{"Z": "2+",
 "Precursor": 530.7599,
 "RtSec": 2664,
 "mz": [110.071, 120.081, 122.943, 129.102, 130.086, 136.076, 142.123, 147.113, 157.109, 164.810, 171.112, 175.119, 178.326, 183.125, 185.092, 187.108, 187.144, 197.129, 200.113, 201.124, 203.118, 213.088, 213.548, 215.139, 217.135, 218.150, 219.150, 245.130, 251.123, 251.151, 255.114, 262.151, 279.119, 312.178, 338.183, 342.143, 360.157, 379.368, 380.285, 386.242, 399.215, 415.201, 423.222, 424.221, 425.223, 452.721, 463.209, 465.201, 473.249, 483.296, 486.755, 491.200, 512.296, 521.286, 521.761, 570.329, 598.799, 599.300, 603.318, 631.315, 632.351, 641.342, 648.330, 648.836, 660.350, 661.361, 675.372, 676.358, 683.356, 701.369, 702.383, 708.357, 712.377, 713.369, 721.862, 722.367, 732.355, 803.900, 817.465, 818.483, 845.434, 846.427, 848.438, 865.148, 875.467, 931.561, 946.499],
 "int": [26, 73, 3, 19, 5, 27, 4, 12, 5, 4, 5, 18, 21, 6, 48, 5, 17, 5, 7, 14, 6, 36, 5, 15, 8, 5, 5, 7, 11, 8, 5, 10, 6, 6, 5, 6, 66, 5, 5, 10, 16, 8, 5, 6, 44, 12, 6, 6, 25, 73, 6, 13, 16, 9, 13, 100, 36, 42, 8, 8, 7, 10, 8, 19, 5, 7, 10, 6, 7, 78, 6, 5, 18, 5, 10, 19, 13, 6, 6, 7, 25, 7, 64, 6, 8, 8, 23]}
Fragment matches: 570.329: y6 | 701.369: y7 | 483.296: y5 | 120.081: immonium F | 360.157: b3 | 848.438: y8 | 185.092: a2 | 213.088: b2 | 473.249: y9^2+ | 129.102: y1-18 | 201.124: y2-17 | 491.200: b4 | 521.761: parent-18^2+ | 147.113: y1 | 251.123: internal-FM-28 | 386.242: y4 | 217.135: internal-PF-28 | 683.356: y7-18 | 245.130: internal-PF | 342.143: b3-18 | 279.119: internal-FM | 218.150: y2 | 130.086: y1-17
Matches:
1. DPFMSPPAAK	0.99
Calculated mass: 1059.5059 Da
Share of listed intensity explained: 50%
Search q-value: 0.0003
Observed mass: 1059.505 Da
Residues whose order the peaks leave open: P7-A8

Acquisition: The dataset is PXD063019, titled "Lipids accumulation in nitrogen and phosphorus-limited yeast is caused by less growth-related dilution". The study's record names Yarrowia lipolytica and Rhodotorula toruloides. Recorded for this sample: strain: IFO0880; material: cells; method: label-free data-dependent acquisition, Orbitrap Fusion Lumos. Protease: trypsin. Fragmentation used: HCD.